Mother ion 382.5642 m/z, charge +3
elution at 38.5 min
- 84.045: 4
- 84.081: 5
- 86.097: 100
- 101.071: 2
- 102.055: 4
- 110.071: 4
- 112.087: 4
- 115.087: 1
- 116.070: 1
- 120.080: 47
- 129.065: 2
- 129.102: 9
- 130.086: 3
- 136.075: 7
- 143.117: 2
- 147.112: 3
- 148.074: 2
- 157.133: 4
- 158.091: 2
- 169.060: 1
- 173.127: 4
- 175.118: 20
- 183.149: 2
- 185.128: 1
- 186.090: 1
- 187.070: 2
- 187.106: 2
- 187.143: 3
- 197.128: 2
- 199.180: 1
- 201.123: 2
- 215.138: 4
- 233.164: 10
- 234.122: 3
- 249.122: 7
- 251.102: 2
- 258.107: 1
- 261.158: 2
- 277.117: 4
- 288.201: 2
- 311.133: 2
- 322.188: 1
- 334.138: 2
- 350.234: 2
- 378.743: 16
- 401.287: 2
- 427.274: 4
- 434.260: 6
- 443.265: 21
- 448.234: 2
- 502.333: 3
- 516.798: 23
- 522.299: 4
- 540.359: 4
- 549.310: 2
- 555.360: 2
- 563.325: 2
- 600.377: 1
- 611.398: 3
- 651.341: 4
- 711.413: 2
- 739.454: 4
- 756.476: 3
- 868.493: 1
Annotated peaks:
mz,ion
86.097,imm L/I
120.080,imm F
516.798,y9++
443.265,y8++
175.118,y1
378.743,y7++
233.164,a2
249.122,int. FE-CO
434.260,y8-H2O++
739.454,y7-NH3
84.045,imm E-H2O
277.117,int. FE
427.274,y3-NH3
112.087,imm R-NH3
540.359,y4-NH3
157.133,int. AL-CO
102.055,imm E
611.398,y5-NH3
756.476,y7
261.158,b2
101.071,int. GA-CO
187.070,int. EG
334.138,int. FEG
158.091,y1-NH3
129.065,int. GA
350.234,y6++
258.107,int. EGA
169.060,int. EG-H2O
185.128,int. AL
868.493,y8-NH3
Putative IDs:
- IFEGAALLRR, probability 0.99
Modifications: none; Molecular formula: C52H88N16O13; Bonds covered: 5 of 9; Species: Phaeodactylum tricornutum; Order taken from the database: A5-R9

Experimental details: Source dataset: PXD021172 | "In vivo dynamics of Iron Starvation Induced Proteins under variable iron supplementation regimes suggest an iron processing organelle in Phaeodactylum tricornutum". Species: Phaeodactylum tricornutum. The study follows the in vivo localisation of fluorescently tagged iron starvation induced proteins in the diatom Phaeodactylum tricornutum under different iron sources and iron status. A global proteomic analysis compared iron-deficient cells with iron-deficient cells exposed to the siderophore-analogue gallium-desferrichrome (Ga(III)-DFCH) to identify cellular responses to siderophores. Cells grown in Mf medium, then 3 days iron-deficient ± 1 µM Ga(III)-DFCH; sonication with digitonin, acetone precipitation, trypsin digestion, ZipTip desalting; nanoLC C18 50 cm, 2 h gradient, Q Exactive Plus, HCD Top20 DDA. Sample details: material: cells. Protease for the digest: trypsin. The instrument used was Q Exactive Plus.